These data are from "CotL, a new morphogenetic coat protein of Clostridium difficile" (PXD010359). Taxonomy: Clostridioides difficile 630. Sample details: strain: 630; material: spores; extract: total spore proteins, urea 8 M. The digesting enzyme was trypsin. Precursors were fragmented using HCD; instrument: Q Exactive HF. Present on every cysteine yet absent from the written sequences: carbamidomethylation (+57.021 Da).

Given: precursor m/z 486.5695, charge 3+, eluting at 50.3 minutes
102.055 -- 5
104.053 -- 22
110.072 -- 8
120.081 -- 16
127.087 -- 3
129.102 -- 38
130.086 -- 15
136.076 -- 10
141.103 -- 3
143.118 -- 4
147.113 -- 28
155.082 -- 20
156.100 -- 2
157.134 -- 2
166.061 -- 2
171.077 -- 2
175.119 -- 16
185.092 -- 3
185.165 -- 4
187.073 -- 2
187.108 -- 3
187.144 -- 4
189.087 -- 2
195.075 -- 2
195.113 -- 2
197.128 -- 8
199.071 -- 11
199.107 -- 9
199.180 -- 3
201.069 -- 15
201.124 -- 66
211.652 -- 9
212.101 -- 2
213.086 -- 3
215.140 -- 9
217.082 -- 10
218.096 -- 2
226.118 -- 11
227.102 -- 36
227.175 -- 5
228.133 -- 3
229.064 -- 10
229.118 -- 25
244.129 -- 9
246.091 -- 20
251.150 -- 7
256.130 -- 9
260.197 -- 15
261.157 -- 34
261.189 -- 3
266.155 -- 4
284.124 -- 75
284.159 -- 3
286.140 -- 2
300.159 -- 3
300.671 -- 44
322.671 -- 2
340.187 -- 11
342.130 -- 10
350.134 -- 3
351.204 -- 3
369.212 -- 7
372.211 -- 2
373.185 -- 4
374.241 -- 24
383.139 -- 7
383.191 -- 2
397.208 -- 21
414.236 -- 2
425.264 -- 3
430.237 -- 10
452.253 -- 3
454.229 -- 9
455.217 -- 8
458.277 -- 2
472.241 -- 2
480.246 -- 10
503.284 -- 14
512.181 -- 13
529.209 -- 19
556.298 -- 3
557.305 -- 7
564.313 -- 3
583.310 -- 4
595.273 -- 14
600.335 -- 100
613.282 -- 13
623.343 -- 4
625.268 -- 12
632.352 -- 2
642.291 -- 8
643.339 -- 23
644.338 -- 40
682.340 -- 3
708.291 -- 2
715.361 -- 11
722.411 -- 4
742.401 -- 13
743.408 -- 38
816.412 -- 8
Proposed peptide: MNPGELTDPEINK [99%]
Theoretical neutral mass: 1456.6868 Da; Mass error: -0.1 ppm; Share of listed intensity explained: 50%; Backbone bonds with an ion: 9 of 12; Observed mass: 1456.687 Da; Order not fixed by the main ion series: M1-N2, P3-E5
Ions assigned:
- y1, 147.113
- y2, 261.157
- y3, 374.241
- y4, 503.284
- y5, 600.335
- y5++, 300.671
- y6, 715.361
- y7, 816.412
- b2, 246.091
- b5, 529.209
- b6, 642.291
- y1-H2O, 129.102
- y1-NH3, 130.086
- y2-NH3, 244.129
- y5-NH3, 583.310
- b2-NH3, 229.064
- b4-NH3, 383.139
- b5-NH3, 512.181
- b6-NH3, 625.268
- a2, 218.096
- internal PGE, 284.124
- internal GEL, 300.159
- internal PEI, 340.187
- internal DPE, 342.130
- internal PGEL, 397.208
- internal PEIN, 454.229
- internal DPEI, 455.217
- internal PGELTD, 613.282
- immonium E, 102.055
- immonium M, 104.053